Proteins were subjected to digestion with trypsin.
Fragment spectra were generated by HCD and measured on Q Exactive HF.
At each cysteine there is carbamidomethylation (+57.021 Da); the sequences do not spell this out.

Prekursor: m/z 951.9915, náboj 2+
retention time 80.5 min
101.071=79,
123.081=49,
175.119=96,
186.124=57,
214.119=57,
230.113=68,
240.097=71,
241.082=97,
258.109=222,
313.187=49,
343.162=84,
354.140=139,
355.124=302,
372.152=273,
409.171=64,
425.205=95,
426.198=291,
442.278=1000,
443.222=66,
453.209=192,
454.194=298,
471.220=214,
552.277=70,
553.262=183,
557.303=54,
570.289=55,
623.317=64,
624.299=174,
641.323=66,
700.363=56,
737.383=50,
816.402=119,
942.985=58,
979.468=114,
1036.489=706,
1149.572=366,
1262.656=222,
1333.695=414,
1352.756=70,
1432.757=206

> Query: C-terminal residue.
Arginine, i.e. R.

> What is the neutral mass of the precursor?
The expression (m/z − 1.00728) × 2 evaluates to 1901.968 Da.

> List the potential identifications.
QENVVALLGYCVDGPLR
Chance of being right: 99%

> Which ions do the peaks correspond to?
101.071 -> a1; 175.119 -> y1; 186.124 -> internal NV-28; 214.119 -> internal NV; 230.113 -> a2; 240.097 -> b2-18; 241.082 -> b2-17; 258.109 -> b2; 313.187 -> internal NVV; 343.162 -> internal ENV; 354.140 -> b3-18; 355.124 -> b3-17; 372.152 -> b3; 442.278 -> y4; 443.222 -> a4; 453.209 -> b4-18; 454.194 -> b4-17; 471.220 -> b4; 552.277 -> b5-18; 553.262 -> b5-17; 557.303 -> y5; 570.289 -> b5; 623.317 -> b6-18; 624.299 -> b6-17; 641.323 -> b6; 737.383 -> b7-17; 816.402 -> y7; 942.985 -> precursor-18^2; 979.468 -> y8; 1036.489 -> y9; 1149.572 -> y10; 1262.656 -> y11; 1333.695 -> y12; 1432.757 -> y13

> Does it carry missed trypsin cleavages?
No site was missed.

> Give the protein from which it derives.
Receptor-like cytoplasmic kinase 1 (CARK1, Q9LUT0), residues 121 to 137 (other genes whose proteins hold it: 1).